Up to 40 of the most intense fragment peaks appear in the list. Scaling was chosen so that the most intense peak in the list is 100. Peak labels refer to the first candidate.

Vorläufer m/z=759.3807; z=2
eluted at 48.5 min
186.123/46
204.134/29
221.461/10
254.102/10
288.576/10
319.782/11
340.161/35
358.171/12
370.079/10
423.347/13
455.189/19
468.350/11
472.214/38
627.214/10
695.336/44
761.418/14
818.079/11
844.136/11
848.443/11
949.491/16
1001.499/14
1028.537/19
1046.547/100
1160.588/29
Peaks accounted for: 204.134 -> y2 +GK, 761.418 -> y7, 848.443 -> y8 +S, 949.491 -> y9 +T, 1046.547 -> y10 +P, 1160.588 -> y11 +N, 358.171 -> b4, 472.214 -> b5 +N, 186.123 -> y2-H2O, 1028.537 -> y10-H2O, 340.161 -> b4-H2O, 455.189 -> b5-NH3
Putative peptide: GDGKNPTSTNQTLGK
Certainty: 0.90
Mods: none
Precursor error: -0.9 ppm
Bond coverage: 6 of 14
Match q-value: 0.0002
Protein match: Porin domain-containing protein (CT0893, Q8KE01)
Residues: 101-115
Precursor neutral mass: 1516.747 Da
Cleavage: one end was not made by the enzyme

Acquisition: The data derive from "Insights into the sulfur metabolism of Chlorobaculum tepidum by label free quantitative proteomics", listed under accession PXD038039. Species sampled: Chlorobaculum tepidum TLS. The sample: material: whole cell lysate; time: 40 hours post incubation. Protease used: trypsin. Peptides were fragmented with HCD.